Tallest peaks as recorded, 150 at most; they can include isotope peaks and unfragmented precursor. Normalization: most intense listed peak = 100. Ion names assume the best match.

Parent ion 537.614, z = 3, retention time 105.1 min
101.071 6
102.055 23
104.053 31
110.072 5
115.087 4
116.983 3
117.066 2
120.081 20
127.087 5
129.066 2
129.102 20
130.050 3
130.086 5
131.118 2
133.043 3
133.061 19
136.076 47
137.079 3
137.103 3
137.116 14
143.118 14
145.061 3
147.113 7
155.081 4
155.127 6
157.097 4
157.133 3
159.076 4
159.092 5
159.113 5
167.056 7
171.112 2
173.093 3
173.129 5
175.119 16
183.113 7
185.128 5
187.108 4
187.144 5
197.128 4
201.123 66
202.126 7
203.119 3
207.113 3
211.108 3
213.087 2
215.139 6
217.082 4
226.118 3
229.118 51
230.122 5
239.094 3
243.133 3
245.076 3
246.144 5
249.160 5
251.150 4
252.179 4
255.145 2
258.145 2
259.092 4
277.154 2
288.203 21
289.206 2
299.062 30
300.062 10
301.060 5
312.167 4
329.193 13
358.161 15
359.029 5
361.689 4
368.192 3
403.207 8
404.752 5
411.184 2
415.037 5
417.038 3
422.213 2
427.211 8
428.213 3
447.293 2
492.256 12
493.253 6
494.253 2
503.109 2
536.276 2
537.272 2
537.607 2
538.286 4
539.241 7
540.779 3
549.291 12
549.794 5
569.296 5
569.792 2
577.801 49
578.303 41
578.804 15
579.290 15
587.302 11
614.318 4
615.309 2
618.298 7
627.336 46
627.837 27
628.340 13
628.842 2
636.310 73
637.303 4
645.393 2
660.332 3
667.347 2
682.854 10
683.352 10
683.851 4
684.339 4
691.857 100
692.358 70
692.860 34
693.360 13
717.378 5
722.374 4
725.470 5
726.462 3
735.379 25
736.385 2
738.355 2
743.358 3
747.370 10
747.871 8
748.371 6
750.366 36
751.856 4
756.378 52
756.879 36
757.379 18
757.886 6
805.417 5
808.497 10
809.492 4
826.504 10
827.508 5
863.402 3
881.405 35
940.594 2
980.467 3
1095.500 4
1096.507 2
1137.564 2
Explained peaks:
- imm. E, 102.055
- int. GP-CO, 127.087
- int. VG-CO, 129.102
- imm. Y, 136.076
- imm. Y isotope, 137.079
- int. GP, 155.081
- int. VG, 157.097
- y1, 175.119
- a2, 201.123
- a2 isotope, 202.126
- b2-H2O, 211.108
- int. EL-CO, 215.139
- b2, 229.118
- b2 isotope, 230.122
- int. EL, 243.133
- int. EE, 259.092
- y2, 288.203
- y2 isotope, 289.206
- b3, 358.161
- precursor+++, 537.607
- y8-NH3++, 540.779
- y8++, 549.291
- y8++ isotope, 549.794
- y9++, 577.801
- y9++ isotope, 578.303
- y9++ 2nd isotope, 578.804
- y10++, 627.336
- y10++ isotope, 627.837
- y10++ 2nd isotope, 628.340
- y10++ 3rd isotope, 628.842
- y11-H2O++, 682.854
- y11-H2O++ isotope, 683.352
- y11-H2O++ 2nd isotope, 683.851
- y11++, 691.857
- y11++ isotope, 692.358
- y11++ 2nd isotope, 692.860
- y11++ 3rd isotope, 693.360
- y12-H2O++, 747.370
- y12-H2O++ isotope, 747.871
- y12-H2O++ 2nd isotope, 748.371
- y12++, 756.378
- y12++ isotope, 756.879
- y12++ 2nd isotope, 757.379
- y12++ 3rd isotope, 757.886
- y9-NH3, 1137.564
Ranked matches:
* VEEVGPYTYRELR 99%
Formula: C72H111N19O23
Monoisotopic mass: 1609.8100 Da
Explained intensity: 56%
Bonds covered: 7 of 12
Protein's organism: Homo sapiens

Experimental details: Sample species: Homo sapiens. Experimental condition: material: breast tumour tissue (FFPE) spiked with super-SILAC mix. Digested with trypsin. The experiment used HCD for fragmentation.